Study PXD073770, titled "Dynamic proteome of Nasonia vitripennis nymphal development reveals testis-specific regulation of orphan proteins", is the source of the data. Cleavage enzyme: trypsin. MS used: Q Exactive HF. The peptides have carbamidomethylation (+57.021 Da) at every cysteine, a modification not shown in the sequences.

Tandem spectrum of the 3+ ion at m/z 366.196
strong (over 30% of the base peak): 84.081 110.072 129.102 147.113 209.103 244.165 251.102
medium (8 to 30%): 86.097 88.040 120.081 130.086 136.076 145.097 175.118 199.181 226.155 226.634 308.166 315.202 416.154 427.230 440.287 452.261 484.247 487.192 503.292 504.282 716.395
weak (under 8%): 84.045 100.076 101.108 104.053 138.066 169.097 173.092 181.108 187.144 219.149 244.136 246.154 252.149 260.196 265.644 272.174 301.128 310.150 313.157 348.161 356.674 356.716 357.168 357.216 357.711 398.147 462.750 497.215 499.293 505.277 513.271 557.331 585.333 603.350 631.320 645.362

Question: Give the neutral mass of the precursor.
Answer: 1095.566 Da, which is the difference m/z − 1.00728 multiplied by 3.

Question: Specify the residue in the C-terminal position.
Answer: Lysine, symbol K.

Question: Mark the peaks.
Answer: y1-H2O = 129.102 | imm(K-NH3) = 84.081 | y1 = 147.113 | imm(H) = 110.072 | imm(L/I) = 86.097 | y1-NH3 = 130.086 | y7^2 = 427.230 | y6 = 716.395 | a2 = 145.097 | b2 = 173.092 | imm(E-H2O) = 84.045 | y8^2 = 462.750 | y9^2 = 513.271 | internal-TAH = 310.150 | y5 = 645.362 | y2 = 260.196 | imm(K) = 101.108 | y4-H2O = 499.293

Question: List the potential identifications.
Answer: ATAHAQEQLK - firm, 99%

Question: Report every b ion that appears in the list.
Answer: b2.

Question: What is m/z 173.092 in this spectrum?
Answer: The signal at m/z 173.092 is annotated b2: the first 2 residues (AT), charge 1+.

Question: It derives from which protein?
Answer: Parathion hydrolase-related protein (A0A7M7HHF5), residues 187 to 196.

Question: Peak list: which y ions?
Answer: y1, y2, y5, y6, y7, y8 and y9.